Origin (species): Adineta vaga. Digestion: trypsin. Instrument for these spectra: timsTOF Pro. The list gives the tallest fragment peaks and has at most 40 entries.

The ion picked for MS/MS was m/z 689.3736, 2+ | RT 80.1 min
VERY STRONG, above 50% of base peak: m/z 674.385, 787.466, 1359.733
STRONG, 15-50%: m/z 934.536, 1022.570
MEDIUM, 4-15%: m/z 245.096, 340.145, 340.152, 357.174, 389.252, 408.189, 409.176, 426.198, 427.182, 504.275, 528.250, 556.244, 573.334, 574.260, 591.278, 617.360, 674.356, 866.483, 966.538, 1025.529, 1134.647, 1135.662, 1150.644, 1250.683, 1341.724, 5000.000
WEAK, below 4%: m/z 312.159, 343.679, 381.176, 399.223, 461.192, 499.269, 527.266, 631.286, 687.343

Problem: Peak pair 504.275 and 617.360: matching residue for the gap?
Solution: Delta = 113.085; match: leucine or isoleucine (L/I) (residue mass 113.084).

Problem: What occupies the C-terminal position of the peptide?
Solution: Arginine, symbol R.

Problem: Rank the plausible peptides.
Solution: QDLSFIGIDLTR
Estimated confidence: almost certain

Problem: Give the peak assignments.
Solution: 340.152 = b3-NH3 | 357.174 = b3 | 389.252 = y3 | 399.223 = int IGID | 426.198 = b4-H2O | 427.182 = b4-NH3 | 504.275 = y4 | 574.260 = b5-NH3 | 591.278 = b5 | 617.360 = y5 | 674.385 = y6 | 687.343 = b6-NH3 | 787.466 = y7 | 934.536 = y8 | 1134.647 = y10

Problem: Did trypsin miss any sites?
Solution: The peptide contains none.

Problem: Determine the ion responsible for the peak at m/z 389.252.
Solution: m/z 389.252: y3, the last 3 residues (LTR), charge 1+.

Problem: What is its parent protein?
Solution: beta-glucosidase (EDS130_LOCUS11208, A0A814BJI3, Adineta ricciae), residues 721 to 732 (shared; other genes: 1).